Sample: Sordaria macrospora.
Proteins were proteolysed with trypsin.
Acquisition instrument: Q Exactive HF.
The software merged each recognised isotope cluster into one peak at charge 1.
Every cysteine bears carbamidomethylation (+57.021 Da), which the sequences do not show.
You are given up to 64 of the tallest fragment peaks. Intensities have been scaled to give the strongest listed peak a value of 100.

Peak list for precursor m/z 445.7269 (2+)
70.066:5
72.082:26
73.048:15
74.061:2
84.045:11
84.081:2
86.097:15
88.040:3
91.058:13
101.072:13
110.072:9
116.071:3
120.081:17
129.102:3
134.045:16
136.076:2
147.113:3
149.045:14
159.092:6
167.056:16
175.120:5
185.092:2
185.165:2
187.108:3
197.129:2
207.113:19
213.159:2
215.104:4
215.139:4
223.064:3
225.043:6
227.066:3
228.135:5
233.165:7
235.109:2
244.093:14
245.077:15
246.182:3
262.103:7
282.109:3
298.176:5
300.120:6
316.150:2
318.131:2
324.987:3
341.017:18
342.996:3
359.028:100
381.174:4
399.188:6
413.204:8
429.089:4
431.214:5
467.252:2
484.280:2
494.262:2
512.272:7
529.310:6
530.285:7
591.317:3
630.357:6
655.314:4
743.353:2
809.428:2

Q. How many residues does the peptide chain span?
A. Number of residues: 8.

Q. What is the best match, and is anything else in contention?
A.
- VDTTLVQD [0.98]

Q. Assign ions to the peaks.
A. V immonium at 72.082; T immonium at 74.061; Q-NH3 immonium at 84.045; L/I immonium at 86.097; D immonium at 88.040; Q immonium at 101.072; y1 at 134.045; a2 at 187.108; b2 at 215.104; y2-H2O at 244.093; y2-NH3 at 245.077; y2 at 262.103; int DTT-H2O at 300.120; b3 at 316.150; int DTT at 318.131; b4-H2O at 399.188; int DTTL at 431.214; b5-H2O at 512.272; b5 at 530.285

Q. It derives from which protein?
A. Uncharacterized protein (SMACR_01282, A0A8S8ZXI4), residues 625 to 632.

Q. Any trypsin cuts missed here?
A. It has none.

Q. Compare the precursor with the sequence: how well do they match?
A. That is an error of 0.0 ppm, since the calculated m/z is 445.7269.

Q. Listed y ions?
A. y1 and y2.